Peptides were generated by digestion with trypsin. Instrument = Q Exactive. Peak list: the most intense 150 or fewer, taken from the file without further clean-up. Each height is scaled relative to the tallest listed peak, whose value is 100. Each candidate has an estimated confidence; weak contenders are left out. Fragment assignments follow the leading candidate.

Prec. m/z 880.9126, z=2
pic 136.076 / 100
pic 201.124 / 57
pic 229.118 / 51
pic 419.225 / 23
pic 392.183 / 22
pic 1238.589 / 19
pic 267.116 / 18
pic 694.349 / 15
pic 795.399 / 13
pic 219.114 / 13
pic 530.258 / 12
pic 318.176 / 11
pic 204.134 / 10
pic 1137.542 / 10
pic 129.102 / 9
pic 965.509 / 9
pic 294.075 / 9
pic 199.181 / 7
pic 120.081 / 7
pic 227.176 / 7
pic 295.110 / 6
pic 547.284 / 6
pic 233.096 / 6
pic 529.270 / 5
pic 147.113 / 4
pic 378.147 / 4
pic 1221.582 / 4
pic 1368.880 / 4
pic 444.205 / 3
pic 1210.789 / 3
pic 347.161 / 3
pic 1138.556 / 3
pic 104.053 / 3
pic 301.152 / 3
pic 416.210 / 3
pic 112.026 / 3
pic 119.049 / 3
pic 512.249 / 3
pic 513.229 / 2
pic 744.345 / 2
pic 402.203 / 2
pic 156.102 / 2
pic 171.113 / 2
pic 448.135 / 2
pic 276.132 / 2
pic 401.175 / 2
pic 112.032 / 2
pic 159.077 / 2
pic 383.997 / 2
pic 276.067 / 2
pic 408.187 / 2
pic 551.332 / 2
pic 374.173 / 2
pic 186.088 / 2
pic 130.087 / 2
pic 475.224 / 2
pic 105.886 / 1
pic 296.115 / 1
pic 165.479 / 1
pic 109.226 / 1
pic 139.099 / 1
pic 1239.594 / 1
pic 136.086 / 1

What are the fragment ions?
* 147.113 = y1 +K
* 204.134 = y2 +G
* 318.176 = y3 +N
* 419.225 = y4 +T
* 547.284 = y5 +Q
* 694.349 = y6 +F
* 795.399 = y7 +T
* 965.509 = y9 +GL
* 1137.542 = y11 +GD
* 1238.589 = y12 +T
* 229.118 = b2 +DI
* 392.183 = b3 +Y
* 129.102 = y1-18
* 130.087 = y1-17
* 301.152 = y3-17
* 402.203 = y4-17
* 529.270 = y5-18
* 530.258 = y5-17
* 1221.582 = y12-17
* 374.173 = b3-18
* 201.124 = a2
* 159.077 = int(TG)
* 171.113 = int(GL)
* 233.096 = int(MT)
* 267.116 = int(YM-28)
* 276.132 = int(FQ)
* 295.110 = int(YM)
* 401.175 = int(QTNG)
* 104.053 = M immonium
* 120.081 = F immonium
* 136.076 = Y immonium
* 296.115 = int(YM) iso1
* 1239.594 = y12 iso1

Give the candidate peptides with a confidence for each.
DIYMTGDGLTFQTNGK
Confidence: 99%
Alternative assignments: none found

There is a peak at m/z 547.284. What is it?
The annotation at m/z 547.284 is y5, which stands for the last 5 residues (QTNGK), charge 1+.

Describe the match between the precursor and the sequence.
The calculated m/z is 880.9116, so the error is +1.1 ppm.